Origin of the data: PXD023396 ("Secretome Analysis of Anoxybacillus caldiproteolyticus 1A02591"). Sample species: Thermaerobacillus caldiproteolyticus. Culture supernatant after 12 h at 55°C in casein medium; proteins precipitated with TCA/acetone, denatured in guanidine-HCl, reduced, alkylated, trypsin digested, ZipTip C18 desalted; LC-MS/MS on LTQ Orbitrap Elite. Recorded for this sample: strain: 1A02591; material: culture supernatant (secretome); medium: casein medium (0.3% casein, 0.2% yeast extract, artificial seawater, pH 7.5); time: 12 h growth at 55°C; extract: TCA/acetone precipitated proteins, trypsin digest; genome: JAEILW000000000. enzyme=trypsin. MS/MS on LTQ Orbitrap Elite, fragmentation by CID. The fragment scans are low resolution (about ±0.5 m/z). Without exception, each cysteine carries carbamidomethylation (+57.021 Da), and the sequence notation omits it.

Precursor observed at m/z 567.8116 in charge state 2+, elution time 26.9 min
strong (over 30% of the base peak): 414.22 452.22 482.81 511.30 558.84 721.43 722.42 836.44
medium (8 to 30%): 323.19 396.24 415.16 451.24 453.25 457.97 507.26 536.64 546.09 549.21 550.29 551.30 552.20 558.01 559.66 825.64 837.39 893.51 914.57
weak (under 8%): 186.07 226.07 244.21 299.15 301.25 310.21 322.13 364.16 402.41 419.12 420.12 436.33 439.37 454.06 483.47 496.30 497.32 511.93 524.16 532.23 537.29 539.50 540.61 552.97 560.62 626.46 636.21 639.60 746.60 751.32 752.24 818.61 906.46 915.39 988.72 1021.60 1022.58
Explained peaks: 310.21 [y2 +YK] | 496.30 [y4 +SV] | 721.43 [y6 +PQ] | 836.44 [y7 +D] | 482.81 [y8++ +K] | 1021.60 [y9 +G] | 299.15 [b3 +IGK] | 414.22 [b4 +D] | 511.30 [b5 +P] | 396.24 [b4-H2O] | 558.84 [precursor-H2O++] | 415.16 [b4 13C] | 722.42 [y6 13C] | 837.39 [y7 13C] | 1022.58 [y9 13C]
Peptide candidates:
  IGKDPQSVYK	99%
Monoisotopic mass: 1133.6081 Da
Mass error: +0.5 ppm
Bonds covered: 7 of 9
Order not shown by the fragments: S7-V8, Y9-K10